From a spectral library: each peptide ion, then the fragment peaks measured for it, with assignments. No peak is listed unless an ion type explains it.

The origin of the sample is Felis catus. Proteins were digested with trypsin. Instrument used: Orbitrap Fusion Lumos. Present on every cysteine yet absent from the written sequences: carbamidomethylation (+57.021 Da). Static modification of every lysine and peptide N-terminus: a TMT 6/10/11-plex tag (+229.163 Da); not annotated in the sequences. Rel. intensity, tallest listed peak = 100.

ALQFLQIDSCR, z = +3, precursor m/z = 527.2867
101.071 11 Imm-Q
120.081 50 Imm-F
175.119 10 y(1)
230.170 28 intact tag
242.150 6 internal LQ
248.070 6 internal SC
301.207 12 b(1)
335.151 6 y(2)
380.675 11 y(6)-H2O 2+
405.157 5 y(3)-NH3
414.291 28 b(2)
422.182 31 y(3)
520.182 8 y(4)-NH3
537.209 43 y(4)
542.350 100 b(3)
650.293 49 y(5)
661.424 23 a(4)
689.419 84 b(4)
760.344 9 y(6)-H2O
761.324 21 y(6)-NH3
778.350 47 y(6)
802.500 15 b(5)
930.564 9 b(6)
How sure: 99%

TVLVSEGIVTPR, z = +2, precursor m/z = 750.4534
173.129 9 internal VT-CO
175.118 23 y(1)
201.123 13 internal VT
230.170 100 intact tag
255.145 46 y(2)-NH3
272.172 23 y(2)
303.222 15 a(1)
331.218 70 b(1)
356.191 16 y(3)-NH3
373.219 13 y(3)
430.287 68 b(2)
543.371 75 b(3)
642.392 55 y(6)
642.441 56 b(4)
729.472 26 b(5)
741.449 43 precursor-H2O 2+
771.437 16 y(7)
858.468 45 y(8)
915.533 87 b(7)
957.536 62 y(9)
1028.617 62 b(8)
1070.618 68 y(10)
1127.691 24 b(9)
1169.690 68 y(11)
1228.728 23 b(10)
How sure: 99%

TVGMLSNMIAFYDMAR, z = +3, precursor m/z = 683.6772
104.053 30 Imm-M
120.081 45 Imm-F
136.076 22 Imm-Y
175.119 23 y(1)
230.170 40 intact tag
377.197 32 y(3)
487.308 31 b(3)
618.349 75 b(4)
655.287 29 y(5)
731.433 52 b(5)
800.452 20 b(6)-H2O
802.356 49 y(6)
818.458 25 b(6)
873.392 100 y(7)
932.509 74 b(7)
986.476 36 y(8)
1063.551 29 b(8)
How sure: 99%

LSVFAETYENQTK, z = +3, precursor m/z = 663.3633
101.071 9 Imm-Q
102.055 16 Imm-E
120.081 33 Imm-F
136.076 86 Imm-Y
187.108 9 internal SV
201.087 10 internal AE
230.170 56 intact tag
237.124 14 internal TY-CO
265.118 9 internal TY
293.113 15 internal YE
343.256 9 b(1)
376.276 94 y(1)
430.285 23 b(2)
477.323 68 y(2)
529.355 59 b(3)
605.382 24 y(3)
676.423 100 b(4)
702.397 24 y(4)-NH3
719.424 37 y(4)
747.459 74 b(5)
831.441 26 y(5)-NH3
848.471 23 y(5)
876.503 71 b(6)
959.539 52 b(7)-H2O
977.549 46 b(7)
1011.530 12 y(6)
How sure: 99%